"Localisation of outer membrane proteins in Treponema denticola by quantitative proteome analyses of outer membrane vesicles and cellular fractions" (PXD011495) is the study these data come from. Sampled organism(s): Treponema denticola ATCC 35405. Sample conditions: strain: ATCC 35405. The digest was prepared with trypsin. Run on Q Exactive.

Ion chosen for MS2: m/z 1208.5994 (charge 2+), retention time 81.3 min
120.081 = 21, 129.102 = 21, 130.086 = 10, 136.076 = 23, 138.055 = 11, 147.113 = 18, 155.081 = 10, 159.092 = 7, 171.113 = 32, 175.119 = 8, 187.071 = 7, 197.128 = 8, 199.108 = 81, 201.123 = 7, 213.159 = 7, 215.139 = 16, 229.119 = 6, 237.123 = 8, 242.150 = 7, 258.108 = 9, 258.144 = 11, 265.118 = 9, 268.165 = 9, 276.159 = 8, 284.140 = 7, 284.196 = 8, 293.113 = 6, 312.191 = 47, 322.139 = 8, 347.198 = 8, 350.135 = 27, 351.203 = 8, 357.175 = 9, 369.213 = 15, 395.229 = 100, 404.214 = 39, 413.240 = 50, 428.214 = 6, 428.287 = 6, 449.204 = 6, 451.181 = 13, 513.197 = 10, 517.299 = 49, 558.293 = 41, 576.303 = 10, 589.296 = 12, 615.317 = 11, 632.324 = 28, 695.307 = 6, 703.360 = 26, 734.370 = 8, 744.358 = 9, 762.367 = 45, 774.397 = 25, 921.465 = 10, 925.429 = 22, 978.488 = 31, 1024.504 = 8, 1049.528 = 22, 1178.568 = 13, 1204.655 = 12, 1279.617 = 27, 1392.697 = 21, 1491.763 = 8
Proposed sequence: [+26.0157]-TALTYGEYVITEAGFAADLGAEK, probability 0.90
Matched intensity: 89%
From protein: Formate--tetrahydrofolate ligase (fhs, Q73RR6)
Protein positions: 285-307
Species: Treponema denticola
Residues the ladder does not order: T1-A2, G6-E7, G20-A21
Identified fragments: y1 147.11, y2 276.16, y4 404.21, y5 517.30, y6 632.32, y7 703.36, y8 774.40, y9 921.47, y10 978.49, y11 1049.53, y12 1178.57, y13 1279.62, y14 1392.70, y15 1491.76, b2 199.11, b3 312.19, b4 413.24, b5 576.30, b7 762.37, b8 925.43, b9 1024.50, y1-18 129.10, y1-17 130.09, y2-18 258.14, b4-18 395.23, b5-18 558.29, b6-18 615.32, b7-18 744.36, a2 171.11, a3 284.20, a7 734.37, internal GE 187.07, internal LT-18 197.13, internal DL-28 201.12, internal VI 213.16, internal LT 215.14, internal DL 229.12, internal TY-28 237.12, internal LGA 242.15, internal EAG 258.11, internal TY 265.12, internal EY 293.11, internal TYG 322.14, internal YGE 350.14, internal ADLG 357.18, internal GEYV 449.20, internal TYGE 451.18, internal YGEY 513.20, Imm-F 120.08, Imm-Y 136.08